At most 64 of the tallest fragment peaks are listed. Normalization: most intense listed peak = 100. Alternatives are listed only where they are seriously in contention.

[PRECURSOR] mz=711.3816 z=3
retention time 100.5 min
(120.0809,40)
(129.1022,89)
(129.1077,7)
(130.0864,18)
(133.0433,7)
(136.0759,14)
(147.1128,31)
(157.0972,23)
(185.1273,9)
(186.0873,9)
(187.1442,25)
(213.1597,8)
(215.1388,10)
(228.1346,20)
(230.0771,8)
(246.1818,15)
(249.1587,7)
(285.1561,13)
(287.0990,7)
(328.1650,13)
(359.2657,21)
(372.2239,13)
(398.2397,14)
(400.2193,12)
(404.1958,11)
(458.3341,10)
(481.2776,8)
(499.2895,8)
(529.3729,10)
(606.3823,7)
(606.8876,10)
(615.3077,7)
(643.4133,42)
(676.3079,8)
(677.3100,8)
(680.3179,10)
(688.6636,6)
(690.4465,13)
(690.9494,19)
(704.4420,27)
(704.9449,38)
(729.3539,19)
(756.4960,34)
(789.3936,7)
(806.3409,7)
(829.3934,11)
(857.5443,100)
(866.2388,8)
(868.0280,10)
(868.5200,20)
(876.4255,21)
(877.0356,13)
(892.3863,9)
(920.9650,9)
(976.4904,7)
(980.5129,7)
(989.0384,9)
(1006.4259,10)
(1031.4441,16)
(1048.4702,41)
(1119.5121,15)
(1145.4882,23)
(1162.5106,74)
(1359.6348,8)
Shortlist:
1) [Carbamyl]-IAERESFGDNITINAVLVK (85%)
Modified residues: carbamylation on the N-terminus | Precursor error: -2.0 ppm | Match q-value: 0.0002 | Observed mass: 2131.123 Da
Fragment ions:
857.5443 → y8
129.1022 → a1
1162.5106 → b10
643.4133 → y6
1048.4702 → b9
120.0809 → immonium F
756.4960 → y7
147.1128 → y1
187.1442 → IT-CO internal
157.0972 → b1
1145.4882 → b10-NH3
876.4255 → b7
359.2657 → y3
228.1346 → b2
729.3539 → b6
130.0864 → y1-NH3
1031.4441 → b9-NH3
246.1818 → y2
398.2397 → INAV internal
285.1561 → NAV internal
400.2193 → TINA internal
829.3934 → b15-NH3++
458.3341 → y4
680.3179 → b12-NH3++
215.1388 → IT internal
529.3729 → y5
186.0873 → NA internal
213.1597 → VL internal
230.0771 → DN internal
287.0990 → GDN internal

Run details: Peptides were produced with trypsin as the protease. MS instrument: Orbitrap Exploris 480 | fragmentation: HCD.